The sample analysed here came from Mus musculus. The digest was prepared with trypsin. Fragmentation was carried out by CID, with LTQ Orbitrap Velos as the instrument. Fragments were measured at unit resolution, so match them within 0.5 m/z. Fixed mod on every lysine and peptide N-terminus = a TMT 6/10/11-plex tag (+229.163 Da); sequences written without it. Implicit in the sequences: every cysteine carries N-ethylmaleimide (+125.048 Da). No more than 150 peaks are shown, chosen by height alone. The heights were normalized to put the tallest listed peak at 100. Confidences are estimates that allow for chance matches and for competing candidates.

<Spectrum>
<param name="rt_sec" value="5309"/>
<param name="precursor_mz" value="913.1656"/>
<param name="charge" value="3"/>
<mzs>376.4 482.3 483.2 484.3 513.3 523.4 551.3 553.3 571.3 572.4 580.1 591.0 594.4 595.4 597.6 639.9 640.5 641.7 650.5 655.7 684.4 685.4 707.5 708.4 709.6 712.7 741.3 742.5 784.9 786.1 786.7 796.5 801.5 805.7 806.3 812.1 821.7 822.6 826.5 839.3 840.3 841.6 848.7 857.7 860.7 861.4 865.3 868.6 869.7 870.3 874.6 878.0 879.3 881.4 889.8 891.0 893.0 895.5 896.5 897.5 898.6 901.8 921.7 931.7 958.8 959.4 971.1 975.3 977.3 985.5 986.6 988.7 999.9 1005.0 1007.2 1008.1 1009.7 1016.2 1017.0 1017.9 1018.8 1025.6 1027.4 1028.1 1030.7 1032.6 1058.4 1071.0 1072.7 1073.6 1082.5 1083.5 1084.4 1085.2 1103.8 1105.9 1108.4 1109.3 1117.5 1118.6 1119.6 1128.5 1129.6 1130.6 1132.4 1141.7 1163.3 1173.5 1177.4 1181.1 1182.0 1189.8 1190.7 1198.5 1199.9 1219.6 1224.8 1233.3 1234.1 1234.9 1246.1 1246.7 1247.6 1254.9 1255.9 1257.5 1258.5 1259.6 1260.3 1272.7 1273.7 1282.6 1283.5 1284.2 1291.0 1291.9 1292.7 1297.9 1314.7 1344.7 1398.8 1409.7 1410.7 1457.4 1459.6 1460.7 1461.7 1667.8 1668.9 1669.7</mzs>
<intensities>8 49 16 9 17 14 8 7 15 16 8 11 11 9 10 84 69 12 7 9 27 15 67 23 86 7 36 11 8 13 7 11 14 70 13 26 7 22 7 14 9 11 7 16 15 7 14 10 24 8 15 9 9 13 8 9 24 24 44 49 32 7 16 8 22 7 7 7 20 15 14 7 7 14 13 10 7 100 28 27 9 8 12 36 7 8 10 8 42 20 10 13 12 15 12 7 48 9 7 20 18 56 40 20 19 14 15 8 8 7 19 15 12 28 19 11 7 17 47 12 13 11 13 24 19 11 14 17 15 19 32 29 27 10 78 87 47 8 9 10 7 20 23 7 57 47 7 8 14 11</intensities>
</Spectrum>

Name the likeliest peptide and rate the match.
LNNLTCDESDVKDLAFK
Probability correct: 99%

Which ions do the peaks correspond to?
1016.2 is b(13)++, 639.9 is y(7)++, 805.7 is y(10)++, 707.5 is y(4)+, 1459.6 is b(10)+, 1128.5 is b(7)+, 1108.4 is b(15)++, 1460.7 is b(10)+ iso1, 1072.7 is b(14)++, 1129.6 is b(7)+ iso1, 741.3 is y(9)++, 684.4 is b(4)+, 708.4 is y(4)+ iso1, 822.6 is y(5)+, 977.3 is y(12)++, 571.3 is b(3)+, 685.4 is b(4)+ iso1, 523.4 is y(2)+, 1027.4 is y(13)++, 594.4 is y(3)+, 1257.5 is b(8)+, 1344.7 is b(9)+, 376.4 is y(1)+, 553.3 is b(3)-H2O+

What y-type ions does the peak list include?
y1, y2, y3, y4, y5, y7, y9, y10, y12 and y13.

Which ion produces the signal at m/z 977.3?
What appears at m/z 977.3 is y(12)++, namely the last 12 residues (CDESDVKDLAFK), charge 2+.

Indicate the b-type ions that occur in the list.
b3, b4, b7, b8, b9, b10, b13, b14 and b15.